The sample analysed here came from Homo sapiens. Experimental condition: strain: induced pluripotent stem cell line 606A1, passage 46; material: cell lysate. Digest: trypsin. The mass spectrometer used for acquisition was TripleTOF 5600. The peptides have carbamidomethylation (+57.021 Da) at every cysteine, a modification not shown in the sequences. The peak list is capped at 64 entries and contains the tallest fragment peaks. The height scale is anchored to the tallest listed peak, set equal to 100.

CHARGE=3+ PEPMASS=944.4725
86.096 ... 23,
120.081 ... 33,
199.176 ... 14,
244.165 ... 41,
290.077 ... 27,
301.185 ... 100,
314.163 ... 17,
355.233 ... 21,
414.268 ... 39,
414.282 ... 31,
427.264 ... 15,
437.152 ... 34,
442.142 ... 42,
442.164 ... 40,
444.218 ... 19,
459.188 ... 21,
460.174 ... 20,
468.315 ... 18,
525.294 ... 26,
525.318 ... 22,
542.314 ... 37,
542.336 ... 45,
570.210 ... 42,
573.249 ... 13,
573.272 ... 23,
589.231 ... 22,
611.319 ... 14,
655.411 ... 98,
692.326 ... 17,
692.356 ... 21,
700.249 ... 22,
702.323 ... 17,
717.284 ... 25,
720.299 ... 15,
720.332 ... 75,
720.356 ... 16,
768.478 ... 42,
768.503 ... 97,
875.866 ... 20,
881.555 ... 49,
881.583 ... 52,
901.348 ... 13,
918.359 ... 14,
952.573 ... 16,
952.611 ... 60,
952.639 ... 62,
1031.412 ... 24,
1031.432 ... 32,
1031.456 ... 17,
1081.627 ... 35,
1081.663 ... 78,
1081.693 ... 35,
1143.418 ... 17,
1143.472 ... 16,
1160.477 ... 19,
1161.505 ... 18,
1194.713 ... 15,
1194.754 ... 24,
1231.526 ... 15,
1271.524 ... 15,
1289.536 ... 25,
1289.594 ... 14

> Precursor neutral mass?
2830.396 Da, which is the difference m/z − 1.00728 multiplied by 3.

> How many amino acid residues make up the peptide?
25 residues in total.

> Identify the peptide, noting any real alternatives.
LGLCEFPDNDQFSNLEALLIQIGPK (firm, 99%)

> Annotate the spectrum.
301.185 y3, 655.411 y6, 768.503 y7, 1081.663 y10, 720.332 b6, 952.611 y9, 881.583 y8, 542.336 y5, 244.165 y2, 414.268 y4, 437.152 internal-CEF, 120.081 imm. F, 525.294 y5-NH3, 717.284 internal-PDNDQF, 1289.536 b11, 1194.754 y11, 86.096 imm. L/I, 573.272 b5, 355.233 internal-LIQ, 468.315 internal-LLIQ, 1161.505 b10, 702.323 b6-H2O, 1143.472 b10-H2O, 1271.524 b11-H2O

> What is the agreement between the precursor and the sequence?
Error in ppm: -9.0 (calculated m/z 944.4810).